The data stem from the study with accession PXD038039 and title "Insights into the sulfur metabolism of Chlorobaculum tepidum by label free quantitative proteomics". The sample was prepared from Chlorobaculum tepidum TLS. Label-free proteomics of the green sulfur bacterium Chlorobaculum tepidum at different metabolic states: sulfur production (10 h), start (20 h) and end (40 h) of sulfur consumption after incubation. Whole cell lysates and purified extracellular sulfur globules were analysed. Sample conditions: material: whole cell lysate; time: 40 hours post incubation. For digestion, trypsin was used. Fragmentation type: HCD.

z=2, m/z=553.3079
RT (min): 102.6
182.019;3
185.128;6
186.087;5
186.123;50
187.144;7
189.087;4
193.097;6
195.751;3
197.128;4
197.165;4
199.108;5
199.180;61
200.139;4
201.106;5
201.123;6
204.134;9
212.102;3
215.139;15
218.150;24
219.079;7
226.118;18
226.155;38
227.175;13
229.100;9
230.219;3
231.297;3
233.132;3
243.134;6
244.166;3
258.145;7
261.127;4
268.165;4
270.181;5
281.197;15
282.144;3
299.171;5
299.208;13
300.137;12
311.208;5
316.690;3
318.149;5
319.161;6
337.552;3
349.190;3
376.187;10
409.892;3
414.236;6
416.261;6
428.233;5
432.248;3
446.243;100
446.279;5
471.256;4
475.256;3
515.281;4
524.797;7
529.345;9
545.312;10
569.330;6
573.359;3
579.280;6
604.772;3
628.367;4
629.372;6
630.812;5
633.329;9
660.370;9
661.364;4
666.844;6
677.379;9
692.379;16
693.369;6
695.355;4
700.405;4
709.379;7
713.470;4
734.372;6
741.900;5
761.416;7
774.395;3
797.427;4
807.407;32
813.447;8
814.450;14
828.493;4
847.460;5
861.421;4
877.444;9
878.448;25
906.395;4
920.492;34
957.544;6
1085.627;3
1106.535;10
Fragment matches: y2 = 218.150 | y3 = 349.190 | y4 = 446.243 | y5 = 545.312 | y6 = 692.379 | y7 = 807.407 | y8 = 920.492 | y9^2+ = 524.797 | b2 = 186.123 | b3 = 299.208 | b4 = 414.236 | b6 = 660.370 | y2-18 = 200.139 | y2-17 = 201.123 | y4-18 = 428.233 | b3-18 = 281.197 | internal PMA = 300.137 | internal LDF = 376.187 | internal LDFV = 475.256
Peptide call: GKLDFVPMAK (high)
Mods: none | Elemental formula: C51H84N12O13S | Calculated monoisotopic mass: 1104.6002 Da | Cleavages seen: 8 of 9 | From protein: Sulfide-quinone reductase, putative (CT0876, Q8KE17) | Location: 172-181 | Species: Chlorobaculum tepidum | Residues whose order the peaks leave open: A9-K10
Probable second peptide in the scan: LINAIM[Oxidation]LDGK (2+), giving y2 = 204.134 | b2 = 227.175 | y3 = 319.161 | y4 = 432.248 | y5 = 579.280 | y8 = 877.444